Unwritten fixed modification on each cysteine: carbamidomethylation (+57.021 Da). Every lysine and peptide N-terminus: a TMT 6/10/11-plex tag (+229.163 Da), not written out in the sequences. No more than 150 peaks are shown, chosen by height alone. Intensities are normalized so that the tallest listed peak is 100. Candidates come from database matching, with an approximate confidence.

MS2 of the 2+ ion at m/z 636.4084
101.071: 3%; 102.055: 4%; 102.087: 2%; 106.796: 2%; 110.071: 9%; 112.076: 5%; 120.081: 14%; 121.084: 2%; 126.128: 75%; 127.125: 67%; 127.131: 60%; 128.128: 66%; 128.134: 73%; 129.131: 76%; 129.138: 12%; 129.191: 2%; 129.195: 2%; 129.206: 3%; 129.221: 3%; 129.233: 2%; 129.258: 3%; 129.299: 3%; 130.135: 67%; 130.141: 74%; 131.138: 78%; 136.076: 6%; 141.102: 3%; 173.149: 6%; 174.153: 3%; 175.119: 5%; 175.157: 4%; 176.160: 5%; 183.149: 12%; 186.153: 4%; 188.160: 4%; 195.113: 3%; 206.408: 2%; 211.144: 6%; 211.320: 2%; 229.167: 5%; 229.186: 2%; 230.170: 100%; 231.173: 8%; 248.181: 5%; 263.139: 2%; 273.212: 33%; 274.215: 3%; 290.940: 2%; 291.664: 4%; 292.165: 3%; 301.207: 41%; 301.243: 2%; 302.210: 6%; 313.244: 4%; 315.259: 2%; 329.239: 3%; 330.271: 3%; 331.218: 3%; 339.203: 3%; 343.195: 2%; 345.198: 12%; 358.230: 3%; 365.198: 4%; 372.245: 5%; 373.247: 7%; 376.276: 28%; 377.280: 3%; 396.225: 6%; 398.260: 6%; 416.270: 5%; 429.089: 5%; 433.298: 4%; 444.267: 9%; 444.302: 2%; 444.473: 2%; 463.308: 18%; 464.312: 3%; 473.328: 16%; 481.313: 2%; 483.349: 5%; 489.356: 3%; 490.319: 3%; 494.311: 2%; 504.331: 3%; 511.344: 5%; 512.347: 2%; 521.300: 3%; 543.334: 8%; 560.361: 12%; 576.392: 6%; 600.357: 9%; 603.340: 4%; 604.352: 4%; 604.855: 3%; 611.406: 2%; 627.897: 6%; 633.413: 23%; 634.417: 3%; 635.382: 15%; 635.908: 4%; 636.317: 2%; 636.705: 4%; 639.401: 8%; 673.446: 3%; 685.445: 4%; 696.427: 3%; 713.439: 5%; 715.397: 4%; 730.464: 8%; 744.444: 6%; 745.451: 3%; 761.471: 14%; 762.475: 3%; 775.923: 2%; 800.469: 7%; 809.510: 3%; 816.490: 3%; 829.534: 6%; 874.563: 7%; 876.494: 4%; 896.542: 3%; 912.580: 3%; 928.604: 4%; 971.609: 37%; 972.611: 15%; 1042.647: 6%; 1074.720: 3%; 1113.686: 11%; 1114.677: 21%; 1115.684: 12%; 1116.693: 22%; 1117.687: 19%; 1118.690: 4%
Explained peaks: cleaved tag = 230.170, reporter = 131.138, reporter = 129.131, reporter = 126.128, reporter = 130.141, reporter = 128.134, reporter = 130.135, reporter = 127.125, reporter = 128.128, reporter = 127.131, b1 = 301.207, y7 = 971.609, a1 = 273.212, y1 = 376.276, y4 = 633.413, y2 = 463.308, y7 isotope = 972.611, y5 = 761.471, reporter = 129.138, cleaved tag isotope = 231.173, b4 = 639.401, y6 = 874.563, b1 isotope = 302.210, b2 = 398.260, y5-NH3 = 744.444, y3 = 576.392, precursor-NH3^2 = 627.897, int. PIQG = 396.225, a3 = 483.349, b3 = 511.344, int. PIQ = 339.203, y4 isotope = 634.417, b5 = 696.427, a1 isotope = 274.215, y1 isotope = 377.280, immonium Q = 101.071, y5 isotope = 762.475, y5-NH3 isotope = 745.451, b7 = 896.542, b6 = 809.510, y2 isotope = 464.312, b3 isotope = 512.347, a4 = 611.406
Ranked matches:
  APIQGLSK | 0.99
PTMs: only the fixed ones; Theoretical neutral mass: 1270.8015 Da; Error: +0.6 ppm; Explained intensity: 70%; Cleavages seen: 7 of 7; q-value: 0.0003; Protein: Cilia- and flagella-associated protein 418 (Cfap418, Q6AY71); Organism: Rattus norvegicus

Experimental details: Sample source (organism): Rattus norvegicus. The sample: strain: INS-1E; material: cell lysate; medium: Krebs-Ringer bicarbonate HEPES buffer; multiplexed conditions: high glucose 16.7 mM and low glucose 2.5 mM at 5, 30 and 60 min. Cleaved with trypsin. These spectra were measured on LTQ Orbitrap Elite.